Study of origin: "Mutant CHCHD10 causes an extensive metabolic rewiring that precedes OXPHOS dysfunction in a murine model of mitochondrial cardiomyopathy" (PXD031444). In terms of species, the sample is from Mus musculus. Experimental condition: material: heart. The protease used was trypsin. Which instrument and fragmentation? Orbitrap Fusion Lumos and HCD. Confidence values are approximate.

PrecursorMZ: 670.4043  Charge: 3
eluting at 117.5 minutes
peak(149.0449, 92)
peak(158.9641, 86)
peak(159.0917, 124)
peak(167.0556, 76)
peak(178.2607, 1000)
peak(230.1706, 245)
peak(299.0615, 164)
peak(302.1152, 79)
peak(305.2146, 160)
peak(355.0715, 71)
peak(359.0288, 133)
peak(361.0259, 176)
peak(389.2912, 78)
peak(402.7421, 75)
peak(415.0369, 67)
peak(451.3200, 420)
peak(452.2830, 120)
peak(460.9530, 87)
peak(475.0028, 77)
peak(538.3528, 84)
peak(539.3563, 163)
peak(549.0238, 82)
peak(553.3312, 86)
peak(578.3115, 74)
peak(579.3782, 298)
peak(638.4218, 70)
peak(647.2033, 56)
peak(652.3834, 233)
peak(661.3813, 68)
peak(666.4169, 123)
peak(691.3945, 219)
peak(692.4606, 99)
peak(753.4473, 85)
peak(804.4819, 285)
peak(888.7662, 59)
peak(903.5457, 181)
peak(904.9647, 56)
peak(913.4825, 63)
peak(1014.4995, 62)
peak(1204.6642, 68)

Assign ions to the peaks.
| m/z | ion |
|---|---|
| 451.3200 | y1 +K[TMTpro] |
| 579.3782 | y3 +GA |
| 692.4606 | y4 +L |
| 578.3115 | b3 +[TMTpro]-SGE |
| 691.3945 | b4 +L |
| 804.4819 | b5 +L |
| 903.5457 | b6 +V |
| 1204.6642 | b8 +WD |
| 452.2830 | y6-NH3(2+) |
| 159.0917 | imm(W) |
| 305.2146 | cleaved tag |

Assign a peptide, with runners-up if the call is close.
[TMTpro]-SGELLVWDLLGAK[TMTpro]
ID confidence: 99%

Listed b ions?
b3, b4, b5, b6 and b8.

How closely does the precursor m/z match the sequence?
The calculated value is m/z 670.4024, and the resulting error is +2.8 ppm.